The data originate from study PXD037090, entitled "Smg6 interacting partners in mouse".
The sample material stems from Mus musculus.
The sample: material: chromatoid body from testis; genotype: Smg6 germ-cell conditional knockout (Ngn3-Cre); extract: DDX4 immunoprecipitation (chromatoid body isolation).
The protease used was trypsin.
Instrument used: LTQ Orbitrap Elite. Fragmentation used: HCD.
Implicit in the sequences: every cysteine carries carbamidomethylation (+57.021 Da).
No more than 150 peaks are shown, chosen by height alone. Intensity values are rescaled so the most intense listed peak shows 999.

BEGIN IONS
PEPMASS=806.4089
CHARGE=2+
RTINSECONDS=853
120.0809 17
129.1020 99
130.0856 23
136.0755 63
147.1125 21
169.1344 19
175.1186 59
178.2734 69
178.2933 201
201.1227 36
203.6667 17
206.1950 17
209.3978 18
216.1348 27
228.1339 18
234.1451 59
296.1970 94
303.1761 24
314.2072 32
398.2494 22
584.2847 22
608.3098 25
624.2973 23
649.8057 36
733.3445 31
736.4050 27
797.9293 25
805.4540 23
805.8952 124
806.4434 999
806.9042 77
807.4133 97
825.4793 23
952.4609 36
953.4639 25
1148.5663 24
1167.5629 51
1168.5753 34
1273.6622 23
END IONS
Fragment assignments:
- 129.1020: y1-H2O
- 296.1970: b3-H2O
- 234.1451: y2
- 1167.5629: y11
- 201.1227: b2
- 649.8057: y12++
- 952.4609: y9
- 1168.5753: y11 13C
- 314.2072: b3
- 733.3445: b14++
- 216.1348: y2-H2O
- 736.4050: y7
- 953.4639: y9 13C
- 608.3098: y6
- 1148.5663: b11
- 130.0856: y1-NH3
- 584.2847: y11++
- 147.1125: y1
Best candidate: LSLMSQTDKGSMVSK (prob. 99%)
Modifications: none | Chemical formula: C66H118N18O24S2 | Calculated mass: 1610.8008 Da | Mass error: +1.5 ppm | Backbone bonds with an ion: 9 of 14 | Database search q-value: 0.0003 | Protein: Dynein regulatory complex protein 1 (Drc1, Q3USS3) | Position in protein: 583-597 | Species: Mus musculus